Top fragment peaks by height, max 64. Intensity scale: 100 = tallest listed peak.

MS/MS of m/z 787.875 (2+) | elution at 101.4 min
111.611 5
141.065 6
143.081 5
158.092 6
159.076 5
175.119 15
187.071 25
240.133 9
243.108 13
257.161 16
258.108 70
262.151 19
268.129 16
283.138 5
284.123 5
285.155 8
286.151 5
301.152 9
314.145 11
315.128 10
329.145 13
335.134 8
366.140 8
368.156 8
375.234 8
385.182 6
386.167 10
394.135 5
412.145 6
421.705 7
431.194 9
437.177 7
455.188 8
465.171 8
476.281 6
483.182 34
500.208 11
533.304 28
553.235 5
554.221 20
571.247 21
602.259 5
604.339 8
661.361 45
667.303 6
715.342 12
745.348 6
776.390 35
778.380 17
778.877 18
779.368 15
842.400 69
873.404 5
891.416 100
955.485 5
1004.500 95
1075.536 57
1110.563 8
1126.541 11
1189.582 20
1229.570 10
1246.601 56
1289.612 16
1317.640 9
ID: ADAAGNALDDGAGTISR (confidence 99%)
Mods: none
Molecular formula: C62H103N21O27
Theoretical neutral mass: 1573.7332 Da
Bond coverage: 15 of 16
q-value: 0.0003
Observed mass: 1573.735 Da
Residues whose order the peaks leave open: A1-D2
Fragment ions: y1 (175.119); y2 (262.151); y3 (375.234); y4 (476.281); y5 (533.304); y6 (604.339); y7 (661.361); y8 (776.390); y9 (891.416); y10 (1004.500); y11 (1075.536); y12 (1189.582); y13 (1246.601); y14 (1317.640); b2 (187.071); b3 (258.108); b4 (329.145); b5 (386.167); b6 (500.208); b7 (571.247); y1-NH3 (158.092); y9-H2O (873.404); y13-NH3 (1229.570); b5-H2O (368.156); b6-NH3 (483.182); b7-H2O (553.235); b7-NH3 (554.221); b8-NH3 (667.303); a2 (159.076); a4 (301.152); internal AA (143.081); internal AGN (243.108); internal AAGN (314.145); internal DAAG (315.128)

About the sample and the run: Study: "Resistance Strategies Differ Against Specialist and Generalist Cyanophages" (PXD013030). Experimental condition: organism: Synechococcus; treatment: cyanophage infection. The proteins underwent trypsin digestion. Acquisition: HCD on Q Exactive.